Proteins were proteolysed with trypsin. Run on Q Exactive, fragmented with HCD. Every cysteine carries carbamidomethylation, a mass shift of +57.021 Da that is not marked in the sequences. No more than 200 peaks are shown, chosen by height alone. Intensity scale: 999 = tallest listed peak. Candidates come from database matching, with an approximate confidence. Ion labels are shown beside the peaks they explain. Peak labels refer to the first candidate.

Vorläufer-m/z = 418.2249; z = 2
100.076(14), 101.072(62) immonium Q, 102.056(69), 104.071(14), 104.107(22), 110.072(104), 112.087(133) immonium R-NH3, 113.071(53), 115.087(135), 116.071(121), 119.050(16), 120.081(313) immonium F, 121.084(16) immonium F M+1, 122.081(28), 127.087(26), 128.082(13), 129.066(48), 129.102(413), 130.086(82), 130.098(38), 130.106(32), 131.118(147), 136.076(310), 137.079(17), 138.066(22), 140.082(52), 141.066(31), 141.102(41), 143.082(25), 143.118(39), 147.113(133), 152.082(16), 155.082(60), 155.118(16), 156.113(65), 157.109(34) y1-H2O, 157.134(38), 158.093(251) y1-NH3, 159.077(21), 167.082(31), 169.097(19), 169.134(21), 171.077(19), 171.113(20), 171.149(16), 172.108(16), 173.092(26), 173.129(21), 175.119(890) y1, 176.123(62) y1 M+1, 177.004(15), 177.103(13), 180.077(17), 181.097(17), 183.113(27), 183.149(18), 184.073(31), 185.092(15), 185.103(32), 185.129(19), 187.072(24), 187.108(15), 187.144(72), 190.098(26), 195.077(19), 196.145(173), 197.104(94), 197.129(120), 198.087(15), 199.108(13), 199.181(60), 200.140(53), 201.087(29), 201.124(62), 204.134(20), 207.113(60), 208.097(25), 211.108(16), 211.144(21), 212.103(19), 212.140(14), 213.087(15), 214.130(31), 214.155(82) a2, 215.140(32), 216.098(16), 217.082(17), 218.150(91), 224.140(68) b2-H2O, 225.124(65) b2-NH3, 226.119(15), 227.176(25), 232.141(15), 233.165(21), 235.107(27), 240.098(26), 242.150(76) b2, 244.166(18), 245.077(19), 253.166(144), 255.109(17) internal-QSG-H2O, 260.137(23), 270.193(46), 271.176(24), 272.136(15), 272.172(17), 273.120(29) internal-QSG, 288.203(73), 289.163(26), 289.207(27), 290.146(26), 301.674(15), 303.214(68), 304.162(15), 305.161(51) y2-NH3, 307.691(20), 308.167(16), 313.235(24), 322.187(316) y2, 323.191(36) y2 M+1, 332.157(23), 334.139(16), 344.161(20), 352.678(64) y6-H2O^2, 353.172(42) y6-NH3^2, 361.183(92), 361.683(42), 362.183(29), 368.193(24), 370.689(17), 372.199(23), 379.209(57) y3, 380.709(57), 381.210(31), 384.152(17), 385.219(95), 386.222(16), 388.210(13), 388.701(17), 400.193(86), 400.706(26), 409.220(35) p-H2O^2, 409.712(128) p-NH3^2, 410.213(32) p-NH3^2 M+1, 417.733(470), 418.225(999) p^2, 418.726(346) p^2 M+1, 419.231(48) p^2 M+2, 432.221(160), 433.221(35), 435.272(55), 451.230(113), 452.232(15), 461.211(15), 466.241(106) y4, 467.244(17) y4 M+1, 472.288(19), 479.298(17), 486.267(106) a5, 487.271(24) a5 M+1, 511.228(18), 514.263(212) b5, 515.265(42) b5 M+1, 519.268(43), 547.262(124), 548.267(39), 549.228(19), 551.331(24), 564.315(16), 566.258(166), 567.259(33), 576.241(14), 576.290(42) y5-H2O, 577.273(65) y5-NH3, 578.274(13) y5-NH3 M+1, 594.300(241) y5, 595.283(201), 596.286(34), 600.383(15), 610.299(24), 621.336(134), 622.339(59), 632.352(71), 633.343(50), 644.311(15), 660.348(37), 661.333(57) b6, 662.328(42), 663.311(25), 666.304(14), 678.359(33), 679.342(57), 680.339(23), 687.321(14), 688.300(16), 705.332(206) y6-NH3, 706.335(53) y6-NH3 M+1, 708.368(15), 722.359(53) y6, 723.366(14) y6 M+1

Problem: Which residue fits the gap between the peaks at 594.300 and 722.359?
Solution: They sit 128.059 apart, and that matches glutamine (Q) (residue mass 128.059).

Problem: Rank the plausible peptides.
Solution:
1. LQQSGFR (0.99)

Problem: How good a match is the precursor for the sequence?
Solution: A theoretical m/z of 418.2247 puts the error at +0.5 ppm.

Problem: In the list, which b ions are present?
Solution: b2, b5 and b6.

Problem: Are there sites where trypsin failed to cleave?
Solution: The peptide contains none.